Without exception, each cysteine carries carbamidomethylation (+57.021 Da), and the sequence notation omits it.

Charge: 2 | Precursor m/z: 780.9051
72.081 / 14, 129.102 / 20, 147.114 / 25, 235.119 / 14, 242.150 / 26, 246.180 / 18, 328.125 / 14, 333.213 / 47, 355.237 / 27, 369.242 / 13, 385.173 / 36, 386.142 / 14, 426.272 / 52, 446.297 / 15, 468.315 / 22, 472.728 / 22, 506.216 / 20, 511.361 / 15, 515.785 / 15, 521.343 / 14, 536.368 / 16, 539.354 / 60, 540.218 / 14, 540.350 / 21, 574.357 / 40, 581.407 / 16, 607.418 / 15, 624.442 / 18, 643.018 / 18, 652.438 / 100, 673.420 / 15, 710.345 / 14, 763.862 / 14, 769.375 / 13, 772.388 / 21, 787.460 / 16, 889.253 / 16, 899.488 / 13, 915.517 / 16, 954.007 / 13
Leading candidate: [Formyl]-IENFNQNVGALSVK [90%]
Chemical formula: C68H109N19O23; Precursor error: +0.8 ppm; Cleavages seen: 9 of 13; Source protein: NADP-dependent oxidoreductase domain-containing protein (L484_022319, W9QJ44); Location: 289-302; Measured neutral mass: 1559.796 Da; Residues whose order the peaks leave open: I1-N3, F4-N5, G9-A10
Annotation:
- 72.081: imm. V
- 129.102: y1-H2O
- 147.114: y1
- 242.150: internal GAL
- 246.180: y2
- 333.213: y3
- 385.173: b3
- 446.297: y4
- 574.357: y6
- 673.420: y7
- 772.388: p-NH3²⁺
- 787.460: y8
- 915.517: y9

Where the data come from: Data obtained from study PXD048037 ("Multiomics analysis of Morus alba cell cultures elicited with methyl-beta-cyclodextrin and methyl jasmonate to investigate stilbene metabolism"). organism=Morus alba. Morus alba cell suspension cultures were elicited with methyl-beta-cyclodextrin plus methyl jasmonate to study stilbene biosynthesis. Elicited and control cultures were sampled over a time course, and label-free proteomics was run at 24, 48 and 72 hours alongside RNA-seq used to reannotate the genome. Sample details: material: suspension culture cells; extract: total protein, phenol extraction, tryptic digest; time: 24 h. Protease: trypsin. MS/MS on 6550 iFunnel Q-TOF LC/MS, fragmentation by CID.